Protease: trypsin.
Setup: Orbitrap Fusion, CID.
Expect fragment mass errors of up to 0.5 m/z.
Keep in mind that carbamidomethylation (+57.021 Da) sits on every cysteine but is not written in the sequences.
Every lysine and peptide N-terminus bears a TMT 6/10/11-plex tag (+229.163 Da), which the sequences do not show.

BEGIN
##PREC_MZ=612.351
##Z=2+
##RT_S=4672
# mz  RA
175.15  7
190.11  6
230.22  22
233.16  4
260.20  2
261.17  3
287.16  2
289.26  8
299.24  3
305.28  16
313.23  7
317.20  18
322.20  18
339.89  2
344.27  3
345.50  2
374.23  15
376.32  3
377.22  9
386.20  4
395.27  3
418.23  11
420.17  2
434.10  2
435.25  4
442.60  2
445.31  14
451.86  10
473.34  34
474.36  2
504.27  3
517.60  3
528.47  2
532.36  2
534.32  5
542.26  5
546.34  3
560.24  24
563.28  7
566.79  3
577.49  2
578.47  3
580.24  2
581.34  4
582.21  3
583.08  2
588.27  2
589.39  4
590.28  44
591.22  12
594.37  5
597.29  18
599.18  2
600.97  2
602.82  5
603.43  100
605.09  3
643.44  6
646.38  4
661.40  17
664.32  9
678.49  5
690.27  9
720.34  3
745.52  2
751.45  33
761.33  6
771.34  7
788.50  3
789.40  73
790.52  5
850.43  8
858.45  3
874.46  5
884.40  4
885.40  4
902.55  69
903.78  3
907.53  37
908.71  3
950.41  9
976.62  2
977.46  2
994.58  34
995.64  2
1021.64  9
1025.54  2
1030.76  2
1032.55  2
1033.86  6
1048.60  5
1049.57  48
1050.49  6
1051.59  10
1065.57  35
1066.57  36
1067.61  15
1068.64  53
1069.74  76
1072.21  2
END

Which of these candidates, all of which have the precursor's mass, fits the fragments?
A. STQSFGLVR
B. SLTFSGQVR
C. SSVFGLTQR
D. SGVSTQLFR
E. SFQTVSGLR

SGVSTQLFR (D). Ion matches (b and y): 10 for A, 8 for B, 5 for C, 17 for D and 5 for E.

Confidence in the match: 99%
Fragment annotation: {"y1": 175.15, "a1": 289.26, "y2-NH3": 305.28, "b1": 317.20, "y2": 322.20, "b2": 374.23, "y3-NH3": 418.23, "y3": 435.25, "a3": 445.31, "b3": 473.34, "b3 isotope": 474.36, "a4": 532.36, "b4-H2O": 542.26, "y4-NH3": 546.34, "b4": 560.24, "y4": 563.28, "prec-H2O++": 603.43, "b5-H2O": 643.44, "y5-H2O": 646.38, "b5": 661.40, "y5": 664.32, "y6": 751.45, "b6-H2O": 771.34, "b6": 789.40, "b6 isotope": 790.52, "y7": 850.43, "b7": 902.55, "y8": 907.53, "y8 isotope": 908.71, "a8": 1021.64, "b8-NH3": 1032.55, "b8": 1049.57, "b8 isotope": 1050.49}